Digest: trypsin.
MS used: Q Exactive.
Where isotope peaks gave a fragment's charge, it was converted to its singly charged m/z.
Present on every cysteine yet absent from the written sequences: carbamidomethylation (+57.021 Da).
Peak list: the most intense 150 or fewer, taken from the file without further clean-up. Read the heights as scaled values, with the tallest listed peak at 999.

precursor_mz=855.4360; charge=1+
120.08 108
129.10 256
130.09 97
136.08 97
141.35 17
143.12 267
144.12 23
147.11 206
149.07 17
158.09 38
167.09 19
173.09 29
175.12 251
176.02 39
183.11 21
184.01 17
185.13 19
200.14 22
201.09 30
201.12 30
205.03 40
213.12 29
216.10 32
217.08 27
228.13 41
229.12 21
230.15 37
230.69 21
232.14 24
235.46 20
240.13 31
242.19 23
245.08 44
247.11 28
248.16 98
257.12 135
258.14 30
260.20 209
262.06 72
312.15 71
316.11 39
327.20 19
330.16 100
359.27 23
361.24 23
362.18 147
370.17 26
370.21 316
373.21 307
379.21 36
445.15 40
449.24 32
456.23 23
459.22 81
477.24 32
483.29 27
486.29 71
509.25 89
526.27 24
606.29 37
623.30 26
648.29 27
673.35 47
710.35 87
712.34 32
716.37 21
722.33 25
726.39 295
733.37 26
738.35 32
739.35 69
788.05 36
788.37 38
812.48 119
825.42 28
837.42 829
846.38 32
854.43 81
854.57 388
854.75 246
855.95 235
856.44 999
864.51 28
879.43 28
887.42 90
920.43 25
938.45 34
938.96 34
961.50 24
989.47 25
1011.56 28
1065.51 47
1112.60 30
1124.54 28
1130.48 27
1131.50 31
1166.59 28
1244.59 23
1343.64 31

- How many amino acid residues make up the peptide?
  Residues: 7.

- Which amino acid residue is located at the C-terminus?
  R (arginine).

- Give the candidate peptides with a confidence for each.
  {"ESIFFGR": "confident"}

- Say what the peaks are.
    175.12 y1+
  232.14 y2+
  379.21 y3+
  526.27 y4+
  726.39 y6+
  217.08 b2+
  330.16 b3+
  477.24 b4+
  509.25 y4-NH3+
  459.22 b4-H2O+
  606.29 b5-H2O+
  449.24 a4+
  837.42 parent-H2O+
  120.08 imm. F

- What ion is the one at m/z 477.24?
  m/z 477.24 corresponds to b4+, i.e. the first 4 residues (ESIF), charge 1+.

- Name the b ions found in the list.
  b2, b3 and b4.

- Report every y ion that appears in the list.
  y1, y2, y3, y4 and y6.

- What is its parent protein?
  Vitellogenin (NEMVEDRAFT_v1g205229, A7S177), residues 272 to 278.